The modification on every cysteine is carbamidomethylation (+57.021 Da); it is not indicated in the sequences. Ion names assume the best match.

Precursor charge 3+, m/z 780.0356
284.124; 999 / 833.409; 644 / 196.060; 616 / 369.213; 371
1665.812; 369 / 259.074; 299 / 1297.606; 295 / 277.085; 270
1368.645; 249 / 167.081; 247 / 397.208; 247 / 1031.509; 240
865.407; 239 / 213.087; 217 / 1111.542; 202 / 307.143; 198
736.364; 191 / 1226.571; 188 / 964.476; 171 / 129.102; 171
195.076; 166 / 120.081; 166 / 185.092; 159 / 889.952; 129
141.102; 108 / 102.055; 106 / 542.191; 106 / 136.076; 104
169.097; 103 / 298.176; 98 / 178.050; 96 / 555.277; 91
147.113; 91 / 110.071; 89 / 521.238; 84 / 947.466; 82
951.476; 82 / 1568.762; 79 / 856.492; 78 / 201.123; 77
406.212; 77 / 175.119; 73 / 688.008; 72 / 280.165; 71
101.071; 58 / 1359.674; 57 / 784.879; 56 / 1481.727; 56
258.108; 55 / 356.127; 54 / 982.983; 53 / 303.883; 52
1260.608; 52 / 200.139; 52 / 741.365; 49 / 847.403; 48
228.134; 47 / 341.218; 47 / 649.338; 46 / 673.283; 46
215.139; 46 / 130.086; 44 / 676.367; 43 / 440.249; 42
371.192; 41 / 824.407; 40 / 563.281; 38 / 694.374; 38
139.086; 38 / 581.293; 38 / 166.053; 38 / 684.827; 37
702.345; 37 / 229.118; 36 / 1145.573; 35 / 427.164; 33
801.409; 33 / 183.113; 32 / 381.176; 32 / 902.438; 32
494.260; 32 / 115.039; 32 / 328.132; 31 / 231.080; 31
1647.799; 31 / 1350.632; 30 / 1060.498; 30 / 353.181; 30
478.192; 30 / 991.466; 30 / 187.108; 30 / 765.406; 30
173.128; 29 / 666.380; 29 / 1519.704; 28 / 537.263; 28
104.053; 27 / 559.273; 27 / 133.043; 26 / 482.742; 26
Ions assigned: 147.11 [y1 +K], 307.14 [y2 +C], 406.21 [y3 +V], 521.24 [y4 +D], 649.34 [y5 +K], 736.36 [y6 +S], 865.41 [y7 +E], 964.48 [y8 +V], 482.74 [y8(2+)], 1111.54 [y9 +F], 1226.57 [y10 +D], 1297.61 [y11 +A], 1368.65 [y12 +A], 684.83 [y12(2+)], 1481.73 [y13 +L], 741.37 [y13(2+)], 1568.76 [y14 +S], 784.88 [y14(2+)], 1665.81 [y15 +P], 833.41 [y15(2+)], 889.95 [y16(2+) +L], 947.47 [y17(2+) +D], 982.98 [y18(2+) +A], 1031.51 [y19(2+) +P], 688.01 [y19(3+)], 277.09 [b2 +EM[Oxidation]], 673.28 [b6], 129.10 [y1-H2O], 130.09 [y1-NH3], 847.40 [y7-H2O], 1350.63 [y12-H2O], 1647.80 [y15-H2O], 824.41 [y15-H2O(2+)], 213.09 [b2-CH4SO], 259.07 [b2-H2O], 356.13 [b3-H2O], 381.18 [b4-CH4SO], 427.16 [b4-H2O], 542.19 [b5-H2O], 102.06 [a1], 141.10 [int PA-CO], 167.08 [int PS-H2O], 169.10 [int PA], 173.13 [int SL-CO], 183.11 [int SL-H2O], 185.09 [int PS], 201.12 [int SL], 229.12 [int DL], 258.11 [int AAD], 280.17 [int LPS-H2O], 284.12 [int PAD], 298.18 [int LPS], 369.21 [int PSLA], 371.19 [int LAAD], 397.21 [int PADL], 440.25 [int PSLAA], 494.26 [int PADLP], 555.28 [int PSLAAD], 581.29 [int PADLPS], 104.05 [imm. M], 120.08 [imm. F], 133.04 [imm. C(cam)]
Hits:
  EM[Oxidation]PADLPSLAADFVESKDVCK, probability 99%
Mods: oxidation on M2; Molecular formula: C100H160N24O36S2; Monoisotopic mass: 2337.0869 Da; Error: -0.8 ppm; Backbone bonds with an ion: 19 of 20; Taxon: Homo sapiens; Measured neutral mass: 2337.085 Da; Peptide ends: one end was not made by the enzyme

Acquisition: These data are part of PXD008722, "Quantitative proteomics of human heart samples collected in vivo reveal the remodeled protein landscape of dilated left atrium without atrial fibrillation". Material from Homo sapiens was analysed. Enzyme used for proteolysis: trypsin. Fragment spectra were generated by HCD and measured on Q Exactive.